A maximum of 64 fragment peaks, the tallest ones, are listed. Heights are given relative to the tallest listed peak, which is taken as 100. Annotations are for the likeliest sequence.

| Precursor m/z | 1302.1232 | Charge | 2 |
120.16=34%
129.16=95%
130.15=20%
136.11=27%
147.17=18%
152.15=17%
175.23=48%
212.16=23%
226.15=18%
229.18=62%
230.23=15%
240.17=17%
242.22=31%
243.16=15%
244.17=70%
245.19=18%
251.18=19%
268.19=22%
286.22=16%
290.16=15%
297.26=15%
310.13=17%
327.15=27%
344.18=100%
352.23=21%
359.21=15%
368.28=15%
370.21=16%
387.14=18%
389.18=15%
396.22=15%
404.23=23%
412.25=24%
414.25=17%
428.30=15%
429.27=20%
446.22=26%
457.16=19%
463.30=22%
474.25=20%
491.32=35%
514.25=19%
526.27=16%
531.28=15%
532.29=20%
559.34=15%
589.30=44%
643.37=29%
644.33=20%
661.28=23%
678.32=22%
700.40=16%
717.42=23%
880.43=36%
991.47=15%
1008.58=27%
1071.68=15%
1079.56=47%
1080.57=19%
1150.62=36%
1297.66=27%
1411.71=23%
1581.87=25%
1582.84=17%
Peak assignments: {"175.23": "y(1)+ +R", "290.16": "y(2)+ +D", "404.23": "y(3)+ +N", "532.29": "y(4)+ +K", "589.30": "y(5)+ +G", "717.42": "y(6)+ +Q", "880.43": "y(7)+ +Y", "1008.58": "y(8)+ +Q", "1150.62": "y(10)+ +AA", "1297.66": "y(11)+ +F", "1411.71": "y(12)+ +N", "1581.87": "y(14)+ +GL", "229.18": "b(2)+ +NN", "344.18": "b(3)+ +D", "491.32": "b(4)+ +F", "387.14": "y(3)-NH3+", "514.25": "y(4)-H2O+", "700.40": "y(6)-NH3+", "991.47": "y(8)-NH3+", "212.16": "b(2)-NH3+", "327.15": "b(3)-NH3+", "474.25": "b(4)-NH3+", "678.32": "b(6)-NH3+", "463.30": "a(4)+", "1079.56": "y(9)+ or b(10)+", "120.16": "imm. F", "136.11": "imm. Y", "1582.84": "y(14)+ iso1"}
Peptide: NNDFFGLVDGLNFAAQYQGKNDR
Posterior probability: 0.99
Mods: none | Chemical formula: C115H167N33O37 | Precursor error: +4.5 ppm | Matched intensity: 52% | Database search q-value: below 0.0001 | Protein: Putative outer membrane porin protein NmpC (nmpC, P21420) | Observed mass: 2602.232 Da

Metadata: Material from Escherichia coli was analysed. Protease: trypsin. Measured on Orbitrap Fusion Lumos (HCD). Fragments were measured at unit resolution, so match them within 0.5 m/z.